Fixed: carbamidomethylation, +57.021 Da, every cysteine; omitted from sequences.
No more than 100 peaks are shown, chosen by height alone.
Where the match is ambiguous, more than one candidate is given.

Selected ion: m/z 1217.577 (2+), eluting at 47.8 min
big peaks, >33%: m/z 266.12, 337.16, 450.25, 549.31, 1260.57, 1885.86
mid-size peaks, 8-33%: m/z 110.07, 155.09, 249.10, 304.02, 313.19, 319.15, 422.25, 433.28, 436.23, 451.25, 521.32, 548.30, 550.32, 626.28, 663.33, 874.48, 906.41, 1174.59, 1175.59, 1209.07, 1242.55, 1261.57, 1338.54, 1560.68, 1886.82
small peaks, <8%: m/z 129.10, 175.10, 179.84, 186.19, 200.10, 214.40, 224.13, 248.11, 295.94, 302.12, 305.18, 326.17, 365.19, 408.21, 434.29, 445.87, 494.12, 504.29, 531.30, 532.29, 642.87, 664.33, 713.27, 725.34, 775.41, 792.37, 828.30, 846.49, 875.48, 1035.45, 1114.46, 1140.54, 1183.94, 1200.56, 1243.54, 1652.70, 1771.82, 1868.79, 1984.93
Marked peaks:
| m/z | ion |
|---|---|
| 549.31 | b5 |
| 1260.57 | y11 |
| 450.25 | b4 |
| 266.12 | b2 |
| 337.16 | b3 |
| 1885.86 | y17 |
| 110.07 | Imm-H |
| 1174.59 | b11 |
| 1886.82 | b17 |
| 548.30 | y5 |
| 1261.57 | y11 13C |
| 663.33 | y6 |
| 521.32 | a5 |
| 249.10 | b2-NH3 |
| 319.15 | b3-H2O |
| 422.25 | a4 |
| 313.19 | internal QAI |
| 550.32 | b5 13C |
| 906.41 | y8 |
| 433.28 | y4 |
| 626.28 | internal PEVAND |
| 1242.55 | y11-H2O |
| 1560.68 | y14 |
| 1175.59 | b11 13C |
| 451.25 | b4 13C |
| 1209.07 | parent-NH3++ |
| 874.48 | b8 |
| 1243.54 | y11-NH3 |
| 775.41 | b7 |
| 1868.79 | y17-NH3 |
| 713.27 | internal PQENEN[Deamidated] |
| 1984.93 | y18 |
| 531.30 | b5-H2O |
| 248.11 | b2-H2O |
| 532.29 | b5-NH3 |
| 792.37 | y7 |
| 1035.45 | y9 |
| 1140.54 | y21-NH3++ |
| 200.10 | internal QA |
| 305.18 | y3 |
| 875.48 | b8 13C |
| 1771.82 | b16 |
| 326.17 | internal VPE |
| 664.33 | y6 13C |
| 129.10 | y1-H2O |
Sequence: HQAIVPEVANDPQENEN[Deamidated]DKASK
Conf.: firm
Modified residues: deamidation on N17; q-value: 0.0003; Residues the ladder does not order: H1-Q2, P6-E7, A9-D11, P12-Q13, A20-K22

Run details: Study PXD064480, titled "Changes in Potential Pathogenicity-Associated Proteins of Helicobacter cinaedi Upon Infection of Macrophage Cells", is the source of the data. The analysed material came from Helicobacter cinaedi CCUG 18818 = ATCC BAA-847. Recorded for this sample: strain: ATCC BAA-847. Enzyme used for proteolysis: trypsin. Acquisition instrument: Q Exactive HF.